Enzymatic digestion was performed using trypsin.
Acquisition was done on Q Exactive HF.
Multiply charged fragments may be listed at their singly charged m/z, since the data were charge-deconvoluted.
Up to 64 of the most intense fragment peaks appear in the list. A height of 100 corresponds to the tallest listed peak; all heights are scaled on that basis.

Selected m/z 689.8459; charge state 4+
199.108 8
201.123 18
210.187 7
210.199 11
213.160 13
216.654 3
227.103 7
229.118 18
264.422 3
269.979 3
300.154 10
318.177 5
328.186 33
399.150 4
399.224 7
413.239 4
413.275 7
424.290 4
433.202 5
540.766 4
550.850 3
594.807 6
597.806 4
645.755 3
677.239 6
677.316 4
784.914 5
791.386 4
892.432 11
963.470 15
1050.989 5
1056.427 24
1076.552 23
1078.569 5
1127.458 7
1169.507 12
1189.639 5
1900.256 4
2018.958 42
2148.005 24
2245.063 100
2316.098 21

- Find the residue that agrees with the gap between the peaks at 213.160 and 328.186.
  gap=115.026; residue=aspartate (D); residue mass=115.027

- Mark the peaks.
  318.177: y3 +GNK; 433.202: y4 +D; 791.386: y7 +TEK; 892.432: y8 +T; 963.470: y9 +A; 1076.552: y10 +I; 1189.639: y11 +I; 784.914: y14^2 +IEH; 2018.958: y18; 2148.005: y19 +E; 2245.063: y20 +P; 2316.098: y21 +A; 213.160: b2 +LV; 328.186: b3 +D; 199.108: int. PE-CO; 201.123: int. DI-CO; 227.103: int. PE; 229.118: int. DI; 300.154: int. DIA; 399.150: int. PEGD; 399.224: int. VDIA; 677.239: int. PEGDYD

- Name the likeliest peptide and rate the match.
  LVDIAPEGDYDIEHIIATTEKDGNK
How sure: 99%
Competing matches: none close

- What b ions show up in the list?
  b2 and b3.

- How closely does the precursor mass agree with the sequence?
  Calculated m/z 689.8461 implies an error of -0.3 ppm.

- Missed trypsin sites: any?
  1 altogether: after K21.

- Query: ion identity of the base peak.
  You are looking at y20 at m/z 2245.063, which corresponds to the last 20 residues (PEGDYDIEHIIATTEKDGNK), charge 1+.